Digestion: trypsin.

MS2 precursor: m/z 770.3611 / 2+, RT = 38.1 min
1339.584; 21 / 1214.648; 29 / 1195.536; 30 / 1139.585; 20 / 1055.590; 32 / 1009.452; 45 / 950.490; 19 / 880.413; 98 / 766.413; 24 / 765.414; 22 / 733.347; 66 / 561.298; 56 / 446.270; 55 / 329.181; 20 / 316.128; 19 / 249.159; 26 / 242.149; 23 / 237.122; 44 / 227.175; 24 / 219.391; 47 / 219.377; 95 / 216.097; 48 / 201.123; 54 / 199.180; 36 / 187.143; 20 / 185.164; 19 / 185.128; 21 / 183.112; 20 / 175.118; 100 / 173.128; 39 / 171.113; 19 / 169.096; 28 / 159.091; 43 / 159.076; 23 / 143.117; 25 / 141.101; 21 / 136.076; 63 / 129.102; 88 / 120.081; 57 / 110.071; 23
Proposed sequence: VTGSWEFGN(deam)DSALR
Certainty: 0.98
PTMs: deamidation on N9
Calculated mass: 1538.7001 Da
Precursor error: +4.9 ppm
Matched intensity: 48%
Measured neutral mass: 1538.708 Da
Order not shown by the fragments: V1-T2, G3-S4, G8-N9, S11-L13
Peak identities:
1339.584; 21 "y12" / 1214.648; 29 "n/a" / 1195.536; 30 "y10" / 1139.585; 20 "n/a" / 1055.590; 32 "n/a" / 1009.452; 45 "y9" / 950.490; 19 "n/a" / 880.413; 98 "y8" / 766.413; 24 "n/a" / 765.414; 22 "n/a" / 733.347; 66 "y7" / 561.298; 56 "y5" / 446.270; 55 "y4" / 329.181; 20 "n/a" / 316.128; 19 "int. WE" / 249.159; 26 "n/a" / 242.149; 23 "n/a" / 237.122; 44 "n/a" / 227.175; 24 "n/a" / 219.391; 47 "n/a" / 219.377; 95 "n/a" / 216.097; 48 "n/a" / 201.123; 54 "b2" / 199.180; 36 "n/a" / 187.143; 20 "n/a" / 185.164; 19 "n/a" / 185.128; 21 "int. AL" / 183.112; 20 "b2-H2O" / 175.118; 100 "y1" / 173.128; 39 "a2" / 171.113; 19 "n/a" / 169.096; 28 "n/a" / 159.091; 43 "imm W" / 159.076; 23 "int. TG" / 143.117; 25 "n/a" / 141.101; 21 "n/a" / 136.076; 63 "n/a" / 129.102; 88 "n/a" / 120.081; 57 "imm F" / 110.071; 23 "n/a"